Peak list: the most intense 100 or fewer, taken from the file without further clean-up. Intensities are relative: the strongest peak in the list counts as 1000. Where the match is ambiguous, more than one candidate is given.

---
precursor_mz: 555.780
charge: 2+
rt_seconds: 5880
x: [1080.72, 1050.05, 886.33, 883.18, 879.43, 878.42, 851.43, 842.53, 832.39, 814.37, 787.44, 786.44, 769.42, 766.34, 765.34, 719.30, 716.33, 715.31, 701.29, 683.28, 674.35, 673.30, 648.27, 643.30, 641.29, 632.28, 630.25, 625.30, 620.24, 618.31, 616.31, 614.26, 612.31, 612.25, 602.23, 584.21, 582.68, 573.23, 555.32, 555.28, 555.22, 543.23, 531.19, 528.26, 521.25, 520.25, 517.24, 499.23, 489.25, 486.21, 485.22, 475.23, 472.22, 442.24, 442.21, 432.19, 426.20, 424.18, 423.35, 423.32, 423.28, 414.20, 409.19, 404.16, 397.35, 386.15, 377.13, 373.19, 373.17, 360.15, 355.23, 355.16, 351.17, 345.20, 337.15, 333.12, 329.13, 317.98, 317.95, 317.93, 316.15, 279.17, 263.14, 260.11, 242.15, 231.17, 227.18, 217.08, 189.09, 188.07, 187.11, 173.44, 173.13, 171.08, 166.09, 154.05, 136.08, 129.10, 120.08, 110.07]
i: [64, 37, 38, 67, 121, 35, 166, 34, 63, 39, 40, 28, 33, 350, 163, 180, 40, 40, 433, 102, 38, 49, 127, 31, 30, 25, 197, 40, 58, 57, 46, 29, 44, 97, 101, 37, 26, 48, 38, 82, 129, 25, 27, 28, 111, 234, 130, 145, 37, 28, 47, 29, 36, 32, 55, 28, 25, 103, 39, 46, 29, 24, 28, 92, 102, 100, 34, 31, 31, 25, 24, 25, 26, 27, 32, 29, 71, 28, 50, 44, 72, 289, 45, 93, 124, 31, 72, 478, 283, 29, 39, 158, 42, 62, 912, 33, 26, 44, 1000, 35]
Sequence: SEVGSMGALLF
Match confidence: 0.99
Modified residues: none
Monoisotopic mass: 1109.5427 Da
Explained intensity: 49%
Cleavages seen: 7 of 10
Source protein: Protein transport protein Sec61 subunit alpha isoform 1 (SEC61A1, P61619)
Protein positions: 466-476
Marked peaks: immonium F (120.08) | y1 (166.09) | a2 (189.09) | b2 (217.08) | internal LL (227.18) | internal GAL (242.15) | internal MGA (260.11) | y2 (279.17) | b3 (316.15) | internal GSMG (333.12) | b4-H2O (355.16) | internal GALL (355.23) | b4 (373.17) | internal MGAL (373.19) | b6-H2O (573.23) | b7-H2O (630.25) | b7 (648.27) | b8-H2O (701.29) | b8 (719.30) | b9-H2O (814.37) | b9 (832.39)

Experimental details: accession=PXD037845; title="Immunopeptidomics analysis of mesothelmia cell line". Species of origin: Homo sapiens. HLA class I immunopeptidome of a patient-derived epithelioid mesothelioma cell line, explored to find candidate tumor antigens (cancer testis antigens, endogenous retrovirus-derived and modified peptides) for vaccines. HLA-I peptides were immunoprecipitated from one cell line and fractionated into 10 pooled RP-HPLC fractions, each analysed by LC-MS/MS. No enzymatic digestion preceded the measurement of these peptides. Analysis was carried out on Orbitrap Fusion.